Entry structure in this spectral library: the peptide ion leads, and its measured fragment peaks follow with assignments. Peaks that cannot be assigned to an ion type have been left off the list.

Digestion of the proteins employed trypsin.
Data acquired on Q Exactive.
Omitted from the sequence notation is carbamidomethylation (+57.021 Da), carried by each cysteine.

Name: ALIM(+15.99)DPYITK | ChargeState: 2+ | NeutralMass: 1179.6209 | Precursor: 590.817
129.102,46.0 (y1-H2O);
130.086,25.9 (y1-NH3);
136.075,37.5 (imm. Y);
147.113,41.9 (y1);
157.133,89.4 (a2);
185.128,49.3 (b2);
197.128,14.5 (internal-IT-H2O);
215.138,13.3 (internal-IT);
233.128,22.6 (internal-PY-CO);
248.160,35.9 (y2);
261.123,43.6 (internal-PY);
263.069,12.1 (internal-M(+15.99)D);
361.245,17.6 (y3);
374.206,19.2 (internal-PYI);
376.151,37.5 (internal-IM(+15.99)D);
489.232,9.6 (internal-DPYI);
523.183,11.1 (internal-M(+15.99)DPY);
621.358,100.0 (y5);
736.387,20.7 (y6);
819.418,17.5 (y7-CH4SO);
883.420,34.7 (y7);
996.500,10.1 (y8)
Conf.: firm

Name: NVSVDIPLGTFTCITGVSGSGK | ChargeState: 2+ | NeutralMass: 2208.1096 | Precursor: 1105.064
186.124,20.9 (a2);
187.108,3.8 (y2-NH3);
214.119,23.2 (b2);
283.140,13.2 (b3-H2O);
301.151,4.7 (b3);
302.135,11.5 (internal-SVD);
348.188,3.5 (y4);
382.209,4.8 (b4-H2O);
435.221,11.5 (y5);
515.247,16.2 (b5);
591.310,9.3 (y7);
610.322,3.5 (b6-H2O);
628.331,5.8 (b6);
692.359,13.4 (y8);
805.443,5.1 (y9);
965.475,9.9 (y10);
1048.513,4.5 (y11-H2O);
1066.518,11.8 (y11);
1213.595,11.8 (y12);
1314.635,4.2 (y13);
1371.658,17.9 (y14);
1563.794,9.5 (y16-H2O);
1581.797,100.0 (y16);
1809.903,3.0 (y18)
Conf.: firm